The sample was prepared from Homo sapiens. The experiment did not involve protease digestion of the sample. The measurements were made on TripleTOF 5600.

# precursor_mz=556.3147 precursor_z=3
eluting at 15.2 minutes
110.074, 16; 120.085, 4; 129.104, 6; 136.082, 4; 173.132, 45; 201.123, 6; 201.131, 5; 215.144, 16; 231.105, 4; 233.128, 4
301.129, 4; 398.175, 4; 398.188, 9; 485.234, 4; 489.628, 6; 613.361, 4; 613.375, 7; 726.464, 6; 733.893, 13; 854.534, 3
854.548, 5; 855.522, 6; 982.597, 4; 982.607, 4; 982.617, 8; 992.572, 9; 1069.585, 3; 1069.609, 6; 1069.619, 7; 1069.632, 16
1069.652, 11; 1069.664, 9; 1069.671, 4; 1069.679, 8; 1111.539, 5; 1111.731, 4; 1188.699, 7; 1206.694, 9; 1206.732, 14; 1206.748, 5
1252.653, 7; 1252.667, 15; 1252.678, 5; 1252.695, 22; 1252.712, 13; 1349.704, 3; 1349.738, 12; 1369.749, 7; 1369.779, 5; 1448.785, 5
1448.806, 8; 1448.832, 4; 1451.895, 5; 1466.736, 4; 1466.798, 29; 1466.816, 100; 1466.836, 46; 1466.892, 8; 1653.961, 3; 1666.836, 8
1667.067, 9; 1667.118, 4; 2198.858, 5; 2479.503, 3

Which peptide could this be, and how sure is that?
1. SLPYHSQKLRLEPV | 99%

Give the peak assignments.
* 1466.816 = y12
* 173.132 = a2
* 215.144 = y2
* 110.074 = Imm-H
* 1069.632 = y9
* 733.893 = y12^2+
* 1206.694 = y10
* 398.188 = b7-H2O^2+
* 1448.806 = y12-H2O
* 1369.749 = y11
* 1188.699 = y10-H2O
* 726.464 = y6
* 201.123 = b2
* 854.548 = y7
* 613.361 = y5
* 982.607 = y8
* 301.129 = internal-YH

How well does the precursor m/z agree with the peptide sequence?
m/z calculated: 556.3140. Resulting error: +1.2 ppm.